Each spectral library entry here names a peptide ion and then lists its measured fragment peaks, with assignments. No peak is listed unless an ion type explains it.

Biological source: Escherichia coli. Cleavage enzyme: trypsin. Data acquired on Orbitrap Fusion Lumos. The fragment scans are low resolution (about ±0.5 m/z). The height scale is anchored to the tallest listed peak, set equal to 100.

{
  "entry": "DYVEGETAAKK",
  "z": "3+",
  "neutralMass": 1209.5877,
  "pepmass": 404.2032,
  "data": {"129.13": [62, "y(1)-H2O"], "136.09": [40, "Y immonium"], "147.15": [23, "y(1)"], "251.07": [100, "a(2)"], "258.19": [7, "y(2)-NH3"], "275.22": [15, "y(2)"], "279.08": [9, "b(2)"], "346.24": [14, "y(3)"], "417.22": [12, "y(4)"], "518.32": [12, "y(5)"], "704.38": [12, "y(7)"], "815.43": [8, "y(8)-H2O"]}
}
Chance of being right: 99%